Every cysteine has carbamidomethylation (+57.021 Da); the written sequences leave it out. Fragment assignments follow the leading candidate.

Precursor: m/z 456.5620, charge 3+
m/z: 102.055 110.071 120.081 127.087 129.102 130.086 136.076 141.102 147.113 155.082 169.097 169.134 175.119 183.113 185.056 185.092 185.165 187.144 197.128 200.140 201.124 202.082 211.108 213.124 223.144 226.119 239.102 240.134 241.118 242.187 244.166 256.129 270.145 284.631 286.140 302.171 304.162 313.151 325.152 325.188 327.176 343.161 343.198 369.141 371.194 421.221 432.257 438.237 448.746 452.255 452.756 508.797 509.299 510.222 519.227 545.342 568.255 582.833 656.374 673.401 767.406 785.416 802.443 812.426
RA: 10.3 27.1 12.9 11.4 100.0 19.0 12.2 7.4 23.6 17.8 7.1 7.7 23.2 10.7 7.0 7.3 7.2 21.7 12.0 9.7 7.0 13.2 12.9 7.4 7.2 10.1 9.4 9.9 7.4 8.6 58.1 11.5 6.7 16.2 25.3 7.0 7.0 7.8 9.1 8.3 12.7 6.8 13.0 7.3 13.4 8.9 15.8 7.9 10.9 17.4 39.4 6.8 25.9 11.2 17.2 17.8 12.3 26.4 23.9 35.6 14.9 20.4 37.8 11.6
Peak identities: none
Peptide candidates: none found
Observed mass: 1366.664 Da

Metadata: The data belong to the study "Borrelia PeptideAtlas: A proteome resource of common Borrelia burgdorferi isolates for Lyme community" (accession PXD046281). Sample species: Borreliella burgdorferi. Conditions of this sample: run type: fraction series; strain: B31-5A4; extract: total proteome, high pH reversed-phase fractionation; fraction: fraction 4.